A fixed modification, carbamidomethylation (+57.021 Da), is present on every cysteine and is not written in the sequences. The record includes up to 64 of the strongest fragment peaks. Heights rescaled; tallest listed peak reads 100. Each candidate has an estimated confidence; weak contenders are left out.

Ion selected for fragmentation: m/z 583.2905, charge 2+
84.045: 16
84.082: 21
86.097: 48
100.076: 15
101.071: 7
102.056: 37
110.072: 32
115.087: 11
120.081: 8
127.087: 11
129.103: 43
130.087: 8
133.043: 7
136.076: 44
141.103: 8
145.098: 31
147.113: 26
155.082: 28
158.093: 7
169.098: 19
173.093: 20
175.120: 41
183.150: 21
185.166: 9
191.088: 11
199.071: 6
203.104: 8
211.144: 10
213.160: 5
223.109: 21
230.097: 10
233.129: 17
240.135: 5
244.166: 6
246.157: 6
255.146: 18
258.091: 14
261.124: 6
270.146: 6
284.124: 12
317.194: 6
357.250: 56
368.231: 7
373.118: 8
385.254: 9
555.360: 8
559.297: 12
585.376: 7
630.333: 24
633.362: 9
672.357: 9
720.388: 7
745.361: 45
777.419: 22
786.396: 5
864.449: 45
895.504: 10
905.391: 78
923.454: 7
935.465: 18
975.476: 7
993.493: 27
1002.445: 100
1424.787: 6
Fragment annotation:
y1 +K: 147.11
y3 +PI: 357.25
y5 +FE: 633.36
y6 +S: 720.39
y7 +G: 777.42
y8 +S: 864.45
y9 +E: 993.49
b2 +AT: 173.09
y1-H2O: 129.10
y1-NH3: 130.09
y9-H2O: 975.48
b2-H2O: 155.08
b3-H2O: 284.12
a2: 145.10
immonium E-H2O: 84.05
immonium K-NH3: 84.08
immonium L/I: 86.10
immonium E: 102.06
immonium F: 120.08
Proposed peptide: ATESGSFEPIK (near certain, 99%)
Calculated mass: 1164.5663 Da; Precursor mass error: +0.2 ppm; Explained intensity: 39%; Backbone bonds with an ion: 7 of 10; Protein match: Uncharacterized protein (SRIMR7_20110, A0ABY3Z2G0); Precursor neutral mass: 1164.566 Da; Order taken from the database: A1-T2, F7-E8, P9-I10

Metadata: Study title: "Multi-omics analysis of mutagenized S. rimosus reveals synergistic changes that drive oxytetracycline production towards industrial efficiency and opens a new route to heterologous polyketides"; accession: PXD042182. Organism(s): Streptomyces rimosus subsp. rimosus. Sample details: material: cells. Proteolysis was carried out with trypsin. The peptides were measured on Q Exactive HF. Charge deconvolution was applied to those fragments whose charge was readable.